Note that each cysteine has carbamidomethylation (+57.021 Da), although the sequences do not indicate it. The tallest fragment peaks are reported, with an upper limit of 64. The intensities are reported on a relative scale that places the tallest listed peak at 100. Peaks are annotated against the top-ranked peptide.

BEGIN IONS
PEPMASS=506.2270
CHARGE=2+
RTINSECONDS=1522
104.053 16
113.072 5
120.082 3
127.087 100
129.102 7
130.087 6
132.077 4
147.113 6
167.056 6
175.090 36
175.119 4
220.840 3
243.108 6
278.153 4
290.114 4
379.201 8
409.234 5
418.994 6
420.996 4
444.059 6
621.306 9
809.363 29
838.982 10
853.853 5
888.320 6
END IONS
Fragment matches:
| m/z | ion |
|---|---|
| 147.113 | y1+ +K |
| 278.153 | y2+ +M |
| 379.201 | y3+ +T |
| 621.306 | y5+ +NQ |
| 809.363 | y7+ +GM |
| 129.102 | y1-H2O+ |
| 130.087 | y1-NH3+ |
| 175.090 | a2+ |
| 104.053 | imm M |
First choice: AMGMNQTMK (prob. 0.99)
PTMs: none
Elemental formula: C39H70N12O13S3
Calculated mass: 1010.4347 Da
Error: +4.6 ppm
Matched intensity: 40%
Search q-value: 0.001
Observed mass: 1010.439 Da
Order not shown by the fragments: A1-M2, G3-M4, N5-Q6

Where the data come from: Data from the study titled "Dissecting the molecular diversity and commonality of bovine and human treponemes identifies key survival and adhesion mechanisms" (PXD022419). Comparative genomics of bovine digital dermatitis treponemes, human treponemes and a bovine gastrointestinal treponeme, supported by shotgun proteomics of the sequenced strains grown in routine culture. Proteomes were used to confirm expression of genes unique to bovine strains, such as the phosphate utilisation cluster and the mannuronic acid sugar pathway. The sample: material: cell pellet. The digesting enzyme was trypsin. The mass spectrometer used for acquisition was Q Exactive.